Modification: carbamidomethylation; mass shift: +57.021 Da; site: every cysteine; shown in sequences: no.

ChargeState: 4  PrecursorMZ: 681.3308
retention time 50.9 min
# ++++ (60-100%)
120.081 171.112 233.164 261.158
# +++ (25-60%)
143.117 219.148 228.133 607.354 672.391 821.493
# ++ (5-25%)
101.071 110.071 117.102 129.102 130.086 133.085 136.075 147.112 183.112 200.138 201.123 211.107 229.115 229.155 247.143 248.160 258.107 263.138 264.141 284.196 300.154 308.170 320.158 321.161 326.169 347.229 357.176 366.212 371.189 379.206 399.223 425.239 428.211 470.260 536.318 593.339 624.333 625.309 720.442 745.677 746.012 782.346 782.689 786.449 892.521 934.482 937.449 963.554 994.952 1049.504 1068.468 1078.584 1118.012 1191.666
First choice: LFVQVM[Oxidation]DPAHEDKFDFDPLDVTK
Probability: 99%
Elemental formula: C124H184N28O39S | Theoretical neutral mass: 2721.2996 Da | Cleavages seen: 11 of 22 | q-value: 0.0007 | Precursor neutral mass: 2721.294 Da
Interpreted peaks: 233.164 a2 | 120.081 imm F | 261.158 b2 | 672.391 y6 | 129.102 y1-H2O | 937.449 y16(2+) | 147.112 y1 | 248.160 y2 | 326.169 int. DPL | 347.229 y3 | 746.012 y19(3+)+i | 110.071 imm H | 1118.012 y19(2+) | 994.952 y17(2+) | 425.239 int. PLDV | 130.086 y1-NH3 | 101.071 imm Q | 934.482 y8 | 1049.504 y9 | 1068.468 y18(2+) | 745.677 y19(3+)

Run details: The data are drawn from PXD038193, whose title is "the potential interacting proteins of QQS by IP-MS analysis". Source organism: Arabidopsis thaliana. The sample: material: anthers; time: flower stage 12-15; genotype: QQS overexpression (35S:QQS-Flag); extract: anti-FLAG immunoprecipitation. Proteins were digested with trypsin. Instrument: LTQ, HCD.